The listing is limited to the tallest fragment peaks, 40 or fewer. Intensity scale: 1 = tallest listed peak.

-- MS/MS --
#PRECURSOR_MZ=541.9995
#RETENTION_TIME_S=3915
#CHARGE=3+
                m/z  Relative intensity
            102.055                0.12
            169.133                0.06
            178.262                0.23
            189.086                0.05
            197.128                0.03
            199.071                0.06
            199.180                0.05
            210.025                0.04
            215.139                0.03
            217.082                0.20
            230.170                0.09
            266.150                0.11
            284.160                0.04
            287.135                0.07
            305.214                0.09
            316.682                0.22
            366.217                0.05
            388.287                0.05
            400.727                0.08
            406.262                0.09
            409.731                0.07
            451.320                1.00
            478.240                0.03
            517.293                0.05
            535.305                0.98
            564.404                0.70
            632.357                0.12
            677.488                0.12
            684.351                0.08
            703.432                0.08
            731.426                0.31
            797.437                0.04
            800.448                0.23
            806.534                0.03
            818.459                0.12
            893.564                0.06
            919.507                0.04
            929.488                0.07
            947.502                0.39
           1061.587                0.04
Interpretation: (+304.21)-TEPVSELLK(+304.21) (confidence 0.99)
Mods: a TMTpro tag on the N-terminus and a TMTpro tag on K9 | Molecular formula: C61[13C]14H128N12[15N]4O22 | Calculated monoisotopic mass: 1622.9740 Da | Precursor error: +1.6 ppm | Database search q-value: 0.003 | From protein: Cathepsin D (Ctsd, P18242) | Position in protein: 64-72 | Protein's organism: Mus musculus | Observed mass: 1622.977 Da | Cleavage: one end was not made by the enzyme | Residues the ladder does not order: none
Labelled peaks: 451.320 is y1 +K(+304.21); 564.404 is y2 +L; 677.488 is y3 +L; 806.534 is y4 +E; 893.564 is y5 +S; 406.262 is b1 +(+304.21)-T; 535.305 is b2 +E; 632.357 is b3 +P; 731.426 is b4 +V; 818.459 is b5 +S; 947.502 is b6 +E; 517.293 is b2-H2O; 800.448 is b5-H2O; 929.488 is b6-H2O; 703.432 is a4; 919.507 is a6; 169.133 is int(PV-CO); 189.086 is int(SE-CO); 197.128 is int(PV); 199.071 is int(SE-H2O); 217.082 is int(SE); 266.150 is int(PVS-H2O); 284.160 is int(PVS); 102.055 is Imm-E; 305.214 is cleaved tag

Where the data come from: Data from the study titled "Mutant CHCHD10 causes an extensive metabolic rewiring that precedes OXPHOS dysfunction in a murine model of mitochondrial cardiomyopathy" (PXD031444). Origin (species): Mus musculus. The sample: material: heart. Proteins were subjected to digestion with trypsin. Tandem mass spectra were obtained on Orbitrap Fusion Lumos by means of HCD fragmentation.